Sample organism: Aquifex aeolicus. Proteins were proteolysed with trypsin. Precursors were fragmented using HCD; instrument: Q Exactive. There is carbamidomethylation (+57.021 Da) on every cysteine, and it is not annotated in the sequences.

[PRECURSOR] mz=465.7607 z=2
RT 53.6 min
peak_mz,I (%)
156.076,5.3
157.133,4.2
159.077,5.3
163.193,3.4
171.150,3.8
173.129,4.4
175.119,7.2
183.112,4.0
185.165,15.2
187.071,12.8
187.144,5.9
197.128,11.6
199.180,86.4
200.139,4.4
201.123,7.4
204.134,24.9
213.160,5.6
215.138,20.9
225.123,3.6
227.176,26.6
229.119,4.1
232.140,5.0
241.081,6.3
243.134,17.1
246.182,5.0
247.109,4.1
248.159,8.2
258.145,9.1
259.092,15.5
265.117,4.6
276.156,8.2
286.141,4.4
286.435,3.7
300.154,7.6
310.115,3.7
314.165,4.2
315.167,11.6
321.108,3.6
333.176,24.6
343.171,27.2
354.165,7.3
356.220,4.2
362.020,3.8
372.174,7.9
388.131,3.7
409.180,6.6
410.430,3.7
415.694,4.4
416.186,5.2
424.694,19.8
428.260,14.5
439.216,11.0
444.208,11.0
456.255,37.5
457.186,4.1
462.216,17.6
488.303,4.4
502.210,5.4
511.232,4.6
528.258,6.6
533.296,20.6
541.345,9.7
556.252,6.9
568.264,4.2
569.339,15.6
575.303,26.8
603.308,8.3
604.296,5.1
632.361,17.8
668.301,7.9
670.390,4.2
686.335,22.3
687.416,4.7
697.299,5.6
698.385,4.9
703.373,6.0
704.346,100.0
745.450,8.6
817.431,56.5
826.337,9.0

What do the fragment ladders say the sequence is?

Neutral precursor mass: 929.507 Da, from m/z 465.7607 at charge 2+.

y series from the C-terminal end, starting value H2O + H+ (19.018):
y2 204.134: +185.116 = possibly G + K (order not shown)
y3 333.176: +129.042 = E
y4 462.216: +129.040 = E
y5 575.303: +113.087 = L/I
y6 704.346: +129.043 = E
y7 817.431: +113.085 = L/I
Mass difference, last y ion to MH+: 113.08 = L/I

b ladder, starting at 1.007 for a proton, read from the N-terminus:
b2 227.176: +226.169 = tentatively L/I + L/I
b3 356.220: +129.044 = E

That gives LLELEE{185.116}; these steps do not settle the rest. I and L are not distinguished.

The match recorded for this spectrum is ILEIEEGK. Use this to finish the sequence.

185.116: GK, 185.116 by calculation
Calculated mass 929.507 Da; observed 929.507 Da.

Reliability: 0.99
Peak annotations: 204.13 y(2) | 333.18 y(3) | 462.22 y(4) | 575.30 y(5) | 704.35 y(6) | 817.43 y(7) | 227.18 b(2) | 356.22 b(3) | 315.17 y(3)-H2O | 444.21 y(4)-H2O | 686.34 y(6)-H2O | 199.18 a(2) | 159.08 internal EG-CO | 187.07 internal EG | 215.14 internal LE-CO | 225.12 internal LE-H2O | 241.08 internal EE-H2O | 243.13 internal LE | 259.09 internal EE | 354.17 internal EIE-H2O | 372.17 internal EIE
Looks chimeric with: RGEILEEEYEK (3+, m/z 465.57): 276.16 y(2) | 343.17 b(3) | 439.22 y(3) | 456.26 b(4) | 568.26 y(4) | 569.34 b(5) | 697.30 y(5) | 698.39 b(6)